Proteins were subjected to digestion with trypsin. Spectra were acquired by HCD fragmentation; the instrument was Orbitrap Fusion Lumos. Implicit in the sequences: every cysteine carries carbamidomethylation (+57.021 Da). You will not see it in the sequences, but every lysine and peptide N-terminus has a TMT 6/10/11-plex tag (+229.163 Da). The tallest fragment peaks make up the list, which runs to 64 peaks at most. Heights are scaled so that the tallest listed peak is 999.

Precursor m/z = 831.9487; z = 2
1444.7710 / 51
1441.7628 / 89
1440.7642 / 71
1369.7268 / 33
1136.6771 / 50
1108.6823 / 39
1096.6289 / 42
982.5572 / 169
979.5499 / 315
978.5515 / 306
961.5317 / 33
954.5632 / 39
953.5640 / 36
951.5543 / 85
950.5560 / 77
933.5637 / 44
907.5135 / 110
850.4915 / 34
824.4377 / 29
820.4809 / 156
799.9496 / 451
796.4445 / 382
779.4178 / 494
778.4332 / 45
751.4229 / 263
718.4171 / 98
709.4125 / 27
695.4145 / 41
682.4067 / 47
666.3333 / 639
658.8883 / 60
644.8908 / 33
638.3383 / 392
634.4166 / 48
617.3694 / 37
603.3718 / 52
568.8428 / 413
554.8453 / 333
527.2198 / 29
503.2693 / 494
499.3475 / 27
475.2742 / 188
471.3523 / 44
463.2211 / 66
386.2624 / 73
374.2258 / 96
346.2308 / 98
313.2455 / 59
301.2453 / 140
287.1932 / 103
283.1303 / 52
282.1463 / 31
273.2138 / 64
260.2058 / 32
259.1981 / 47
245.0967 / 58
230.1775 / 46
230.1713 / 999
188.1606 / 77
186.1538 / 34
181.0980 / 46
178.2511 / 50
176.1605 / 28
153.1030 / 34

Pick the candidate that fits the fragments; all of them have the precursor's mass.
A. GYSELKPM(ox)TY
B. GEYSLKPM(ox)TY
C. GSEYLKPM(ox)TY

C

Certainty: 0.99
Fragment assignments: {"y2": 283.1303, "y4": 527.2198, "b1": 287.1932, "b2": 374.2258, "b3": 503.2693, "b4": 666.3333, "b5": 779.4178, "b6": 1136.6771, "b6(2+)": 568.8428, "b7(2+)": 617.3694, "y4-64": 463.2211, "y5-64": 820.4809, "y6-64": 933.5637, "y6-18": 979.5499, "y7-64": 1096.6289, "a1": 259.1981, "a2": 346.2308, "a3": 475.2742, "a4": 638.3383, "a5": 751.4229, "a6": 1108.6823, "parent-64(2+)": 799.9496, "internal YLK": 634.4166, "whole tag": 230.1713}